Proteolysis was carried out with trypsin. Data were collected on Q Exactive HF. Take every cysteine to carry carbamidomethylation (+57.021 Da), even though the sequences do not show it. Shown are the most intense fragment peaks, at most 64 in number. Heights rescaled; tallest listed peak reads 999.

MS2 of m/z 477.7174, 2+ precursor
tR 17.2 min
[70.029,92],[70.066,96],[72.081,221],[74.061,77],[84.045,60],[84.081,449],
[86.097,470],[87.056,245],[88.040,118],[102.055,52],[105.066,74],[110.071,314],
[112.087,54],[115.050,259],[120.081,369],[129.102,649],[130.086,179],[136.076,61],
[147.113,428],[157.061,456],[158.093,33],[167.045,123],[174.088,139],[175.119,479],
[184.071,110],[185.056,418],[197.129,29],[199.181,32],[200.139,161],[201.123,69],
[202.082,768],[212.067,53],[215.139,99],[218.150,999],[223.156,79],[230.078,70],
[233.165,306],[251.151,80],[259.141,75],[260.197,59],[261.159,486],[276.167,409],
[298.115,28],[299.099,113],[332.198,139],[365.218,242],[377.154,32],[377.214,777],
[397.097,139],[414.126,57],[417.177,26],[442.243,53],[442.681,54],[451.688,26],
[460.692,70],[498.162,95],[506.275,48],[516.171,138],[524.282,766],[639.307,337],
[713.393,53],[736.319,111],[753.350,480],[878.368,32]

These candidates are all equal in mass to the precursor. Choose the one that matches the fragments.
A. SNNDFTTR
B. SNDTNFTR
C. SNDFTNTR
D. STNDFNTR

Candidate A, SNNDFTTR. How many b and y ions match? 7 for A, 4 for B, 4 for C and 2 for D.

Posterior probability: 0.99
Explained peaks: 74.061 immonium T; 87.056 immonium N; 88.040 immonium D; 112.087 immonium R-NH3; 120.081 immonium F; 158.093 y1-NH3; 174.088 a2; 175.119 y1; 184.071 b2-H2O; 185.056 b2-NH3; 202.082 b2; 230.078 int ND; 259.141 y2-NH3; 276.167 y2; 298.115 b3-H2O; 299.099 b3-NH3; 377.214 y3; 414.126 b4-NH3; 506.275 y4-H2O; 524.282 y4; 639.307 y5; 736.319 y6-NH3; 753.350 y6